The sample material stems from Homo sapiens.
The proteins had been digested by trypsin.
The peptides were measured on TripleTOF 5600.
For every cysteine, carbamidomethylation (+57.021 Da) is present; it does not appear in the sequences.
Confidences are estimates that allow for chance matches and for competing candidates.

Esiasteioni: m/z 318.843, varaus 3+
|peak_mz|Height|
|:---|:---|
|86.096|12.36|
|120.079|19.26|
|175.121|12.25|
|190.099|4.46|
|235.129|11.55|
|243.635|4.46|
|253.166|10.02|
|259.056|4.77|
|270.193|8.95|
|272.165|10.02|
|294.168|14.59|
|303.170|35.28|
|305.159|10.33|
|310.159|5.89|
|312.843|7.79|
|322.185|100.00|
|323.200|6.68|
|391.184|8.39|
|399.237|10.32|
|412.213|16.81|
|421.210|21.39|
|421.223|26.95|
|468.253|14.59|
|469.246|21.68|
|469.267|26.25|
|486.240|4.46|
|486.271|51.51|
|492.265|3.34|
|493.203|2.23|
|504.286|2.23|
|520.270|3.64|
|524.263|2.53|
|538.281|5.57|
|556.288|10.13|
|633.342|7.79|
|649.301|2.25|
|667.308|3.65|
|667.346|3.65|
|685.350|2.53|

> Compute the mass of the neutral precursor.
The neutral mass is 953.507 Da, from (m/z − 1.00728) × 3.

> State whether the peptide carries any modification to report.
No, none.

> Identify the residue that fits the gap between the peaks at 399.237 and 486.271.
The difference is 87.034, which corresponds to serine (S), residue mass 87.032.

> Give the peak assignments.
322.185: y2, 486.271: b4, 421.223: y6^2, 469.246: b4-NH3, 120.079: immonium F, 412.213: y6-H2O^2, 468.253: b4-H2O, 86.096: immonium L/I, 175.121: y1, 235.129: y3^2, 305.159: y2-NH3, 399.237: b3, 556.288: y4, 253.166: b2-NH3, 270.193: b2, 312.843: parent-H2O^3, 633.342: b5, 538.281: y4-H2O, 243.635: b4^2, 667.308: y5-H2O

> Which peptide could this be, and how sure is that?
- IRESFFR | firm, 99%

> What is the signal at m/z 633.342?
m/z 633.342 = b5; the first 5 residues (IRESF), charge 1+.

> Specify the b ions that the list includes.
b2, b3, b4 and b5.

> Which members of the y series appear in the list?
y1, y2, y3, y4 and y6.

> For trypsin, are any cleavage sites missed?
1 missed: after R2.